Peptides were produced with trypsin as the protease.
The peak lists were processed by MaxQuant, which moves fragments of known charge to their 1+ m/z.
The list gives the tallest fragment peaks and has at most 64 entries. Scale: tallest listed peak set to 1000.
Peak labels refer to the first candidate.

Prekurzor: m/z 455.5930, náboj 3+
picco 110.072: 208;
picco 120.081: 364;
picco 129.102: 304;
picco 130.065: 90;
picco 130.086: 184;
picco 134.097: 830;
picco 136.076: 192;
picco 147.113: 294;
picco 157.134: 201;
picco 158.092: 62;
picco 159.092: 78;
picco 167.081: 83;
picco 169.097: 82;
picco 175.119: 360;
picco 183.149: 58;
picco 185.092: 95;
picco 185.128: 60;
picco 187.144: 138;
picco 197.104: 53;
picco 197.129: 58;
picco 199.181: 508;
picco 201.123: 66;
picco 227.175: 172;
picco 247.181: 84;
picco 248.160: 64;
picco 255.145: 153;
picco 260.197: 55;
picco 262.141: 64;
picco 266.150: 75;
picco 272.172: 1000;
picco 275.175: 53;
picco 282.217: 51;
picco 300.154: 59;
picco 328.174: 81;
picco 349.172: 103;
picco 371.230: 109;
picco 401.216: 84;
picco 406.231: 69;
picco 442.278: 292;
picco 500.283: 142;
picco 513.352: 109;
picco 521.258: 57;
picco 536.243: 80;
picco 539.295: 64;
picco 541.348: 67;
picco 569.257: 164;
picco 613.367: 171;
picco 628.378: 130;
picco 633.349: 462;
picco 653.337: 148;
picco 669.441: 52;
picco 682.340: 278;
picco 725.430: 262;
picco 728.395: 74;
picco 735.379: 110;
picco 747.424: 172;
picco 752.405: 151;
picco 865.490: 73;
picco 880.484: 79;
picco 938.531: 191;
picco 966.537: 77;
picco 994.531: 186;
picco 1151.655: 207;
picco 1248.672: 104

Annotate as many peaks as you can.
m/z 175.119: y(1)
m/z 272.172: y(2)
m/z 401.216: y(3)
m/z 500.283: y(4)
m/z 613.367: y(5)
m/z 728.395: y(6)
m/z 938.531: y(8)
m/z 1151.655: y(10)
m/z 633.349: y(11)++
m/z 752.405: b(7)
m/z 865.490: b(8)
m/z 158.092: y(1)-NH3
m/z 255.145: y(2)-NH3
m/z 1248.672: y(11)-NH3
m/z 735.379: b(7)-NH3
m/z 328.174: internal NGR

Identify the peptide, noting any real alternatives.
VNGRPLDLVEPR (confidence 0.99)